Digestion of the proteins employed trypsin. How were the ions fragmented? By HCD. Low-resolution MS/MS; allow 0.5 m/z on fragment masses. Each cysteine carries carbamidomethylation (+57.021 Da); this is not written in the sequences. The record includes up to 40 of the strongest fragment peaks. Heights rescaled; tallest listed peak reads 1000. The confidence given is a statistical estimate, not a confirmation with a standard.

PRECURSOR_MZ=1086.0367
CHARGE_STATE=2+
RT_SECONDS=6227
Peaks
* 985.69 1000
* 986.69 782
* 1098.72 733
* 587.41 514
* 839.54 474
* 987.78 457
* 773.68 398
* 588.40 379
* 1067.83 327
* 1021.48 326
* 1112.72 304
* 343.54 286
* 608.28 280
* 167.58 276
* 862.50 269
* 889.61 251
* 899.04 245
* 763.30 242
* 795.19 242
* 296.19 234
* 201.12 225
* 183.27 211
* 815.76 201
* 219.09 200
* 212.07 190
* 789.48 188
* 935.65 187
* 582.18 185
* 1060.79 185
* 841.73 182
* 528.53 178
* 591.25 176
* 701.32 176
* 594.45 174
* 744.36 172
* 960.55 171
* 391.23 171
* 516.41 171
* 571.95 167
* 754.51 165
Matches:
#1 IYNEDPNNLIPDWPTLEK (90%)
Calculated monoisotopic mass: 2170.0582 Da
Precursor mass error: +0.3 ppm
Backbone bonds with an ion: 6 of 17
Protein match: RiboL-PSP-HEPN domain-containing protein (DR_0219, Q9RXT7)
Organism: Deinococcus radiodurans
Precursor neutral mass: 2170.059 Da
Fragment assignments: y8 (985.69); y8 M+1 (986.69); y9 (1098.72); y5 (587.41); y6 (773.68); b8 (960.55); b3 (391.23)